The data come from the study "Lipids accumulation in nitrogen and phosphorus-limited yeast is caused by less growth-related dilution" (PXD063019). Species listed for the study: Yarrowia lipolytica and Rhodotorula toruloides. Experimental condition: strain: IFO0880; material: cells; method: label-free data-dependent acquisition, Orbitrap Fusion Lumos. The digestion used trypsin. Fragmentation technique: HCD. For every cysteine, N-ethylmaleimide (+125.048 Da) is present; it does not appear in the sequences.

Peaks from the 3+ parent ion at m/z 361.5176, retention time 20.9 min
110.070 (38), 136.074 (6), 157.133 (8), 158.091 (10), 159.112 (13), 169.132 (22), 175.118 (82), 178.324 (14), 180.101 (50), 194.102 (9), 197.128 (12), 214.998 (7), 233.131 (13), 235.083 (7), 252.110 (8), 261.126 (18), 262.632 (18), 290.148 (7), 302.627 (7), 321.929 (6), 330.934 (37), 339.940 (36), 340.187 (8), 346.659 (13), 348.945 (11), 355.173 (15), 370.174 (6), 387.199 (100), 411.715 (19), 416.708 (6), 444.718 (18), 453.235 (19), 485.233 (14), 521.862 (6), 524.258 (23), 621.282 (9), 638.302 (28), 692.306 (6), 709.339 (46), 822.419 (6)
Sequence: IM(ox)LANHPDR
ID confidence: near certain, 99%
Modified residues: oxidation on M2 | Chemical formula: C45H75N15O14S | Explained intensity: 67% | Bond coverage: 8 of 8 | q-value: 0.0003 | Measured neutral mass: 1081.531 Da | Order taken from the database: none
Annotated peaks: 387.199: y_3, 175.118: y_1, 709.339: y_6, 110.070: imm H, 638.302: y_5, 524.258: y_4, 411.715: y_7++, 453.235: y_8-CH4SO++, 261.126: b_2, 262.632: y_4++, 355.173: y_6++, 485.233: y_8++, 233.131: a_2, 346.659: y_6-NH3++, 197.128: b_2-CH4SO, 158.091: y_1-NH3, 621.282: y_5-NH3, 194.102: y_3++, 252.110: internal NH, 340.187: prec-CH4SO+++, 290.148: y_2, 692.306: y_6-NH3, 370.174: y_3-NH3, 822.419: y_7